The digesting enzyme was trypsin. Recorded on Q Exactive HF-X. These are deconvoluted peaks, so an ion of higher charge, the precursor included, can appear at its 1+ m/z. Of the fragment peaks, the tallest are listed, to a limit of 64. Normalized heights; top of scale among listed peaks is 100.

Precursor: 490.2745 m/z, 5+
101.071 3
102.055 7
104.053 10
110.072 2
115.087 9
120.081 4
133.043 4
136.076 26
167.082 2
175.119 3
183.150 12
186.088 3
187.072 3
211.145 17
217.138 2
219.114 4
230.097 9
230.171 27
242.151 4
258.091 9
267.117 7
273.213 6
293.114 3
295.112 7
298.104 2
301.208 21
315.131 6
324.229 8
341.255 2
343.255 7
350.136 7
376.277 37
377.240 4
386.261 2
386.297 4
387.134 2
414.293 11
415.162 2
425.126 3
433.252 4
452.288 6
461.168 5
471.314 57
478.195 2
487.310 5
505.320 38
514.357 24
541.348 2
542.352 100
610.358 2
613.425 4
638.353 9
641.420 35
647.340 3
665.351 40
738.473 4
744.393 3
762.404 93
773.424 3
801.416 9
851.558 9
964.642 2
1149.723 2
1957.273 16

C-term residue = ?
It is lysine (K).

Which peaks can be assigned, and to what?
b4 = 542.352, y4 = 762.404, b3 = 471.314, y3 = 665.351, y2 = 505.320, y1 = 376.277, b5 = 641.420, intact tag = 230.171, Imm-Y = 136.076, a4 = 514.357, b1 = 301.208, internal-PL = 211.145, internal-PL-28 = 183.150, b2 = 414.293, Imm-M = 104.053, internal-PC(cam) = 258.091, internal-PC(cam)-28 = 230.097, b7 = 851.558, internal-PLIQGE = 638.353, internal-PLI = 324.229, Imm-E = 102.055, internal-YM-28 = 267.117, internal-GEY = 350.136, internal-YM = 295.112, internal-PLIQ = 452.288, internal-QGE = 315.131, a1 = 273.213, y2-18 = 487.310, b6 = 738.473, a5 = 613.425, Imm-C(cam) = 133.043, internal-IQ = 242.151, a2 = 386.297, y3-18 = 647.340, Imm-Q = 101.071, y4-18 = 744.393, internal-GE = 187.072, internal-QG = 186.088, internal-EY = 293.114, b8 = 964.642, internal-PC(cam)E = 387.134, b10 = 1149.723, internal-QGEY = 478.195

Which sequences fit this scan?
  (tmt)-AIGAVPLIQGEYMIPC(cam)EK(tmt) 99%

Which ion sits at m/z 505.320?
m/z 505.320 is y2: the last 2 residues (EK), charge 1+.

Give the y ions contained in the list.
y1, y2, y3 and y4.